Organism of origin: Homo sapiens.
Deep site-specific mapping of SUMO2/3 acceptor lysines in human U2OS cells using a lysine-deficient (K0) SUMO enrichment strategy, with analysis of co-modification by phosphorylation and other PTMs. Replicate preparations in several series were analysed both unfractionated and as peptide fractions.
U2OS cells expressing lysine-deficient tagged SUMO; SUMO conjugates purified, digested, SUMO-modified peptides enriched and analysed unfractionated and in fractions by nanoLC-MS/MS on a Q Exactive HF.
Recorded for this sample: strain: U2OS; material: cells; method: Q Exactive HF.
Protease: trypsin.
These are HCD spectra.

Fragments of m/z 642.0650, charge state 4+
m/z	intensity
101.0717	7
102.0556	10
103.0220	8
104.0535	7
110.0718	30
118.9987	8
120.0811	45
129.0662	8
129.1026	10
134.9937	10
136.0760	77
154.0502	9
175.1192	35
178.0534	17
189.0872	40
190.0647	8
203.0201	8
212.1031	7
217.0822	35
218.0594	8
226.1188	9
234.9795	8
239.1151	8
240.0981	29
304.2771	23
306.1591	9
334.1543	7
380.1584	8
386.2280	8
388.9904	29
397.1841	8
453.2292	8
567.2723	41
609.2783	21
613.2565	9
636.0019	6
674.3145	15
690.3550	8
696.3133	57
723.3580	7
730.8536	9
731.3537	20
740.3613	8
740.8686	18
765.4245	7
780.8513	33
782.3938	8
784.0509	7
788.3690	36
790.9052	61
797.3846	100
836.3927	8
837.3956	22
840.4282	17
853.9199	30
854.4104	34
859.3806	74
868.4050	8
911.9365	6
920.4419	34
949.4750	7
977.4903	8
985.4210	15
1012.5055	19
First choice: SESTHAIGSDPLRQNIYENFMR
Assignment confidence: 99%
Formula: C109H169N33O37S
Calculated monoisotopic mass: 2564.2078 Da
Precursor mass error: +9.0 ppm
Bonds covered: 13 of 21
Protein: Rho guanine nucleotide exchange factor TIAM2 (TIAM2, Q8IVF5)
Position in protein: 443-464
Taxon: Homo sapiens
Measured neutral mass: 2564.231 Da
Order taken from the database: S1-E2, S3-H5, G8-D10, P11-Q14
Peak labels:
Imm-Q 101.0717
Imm-E 102.0556
Imm-M 104.0535
Imm-H 110.0718
Imm-F 120.0811
Imm-Y 136.0760
y1 175.1192
a2 189.0872
b2 217.0822
int TH 239.1151
y2 306.1591
int STHA 397.1841
y3 453.2292
y4 567.2723
b6 613.2565
y5 696.3133
b14-H2O²⁺ 731.3537
b14²⁺ 740.3613
y12-NH3²⁺ 782.3938
y12²⁺ 790.9052
b15²⁺ 797.3846
b16²⁺ 853.9199
y6 859.3806
y15-NH3²⁺ 911.9365
y15²⁺ 920.4419
b10 985.4210
y17²⁺ 1012.5055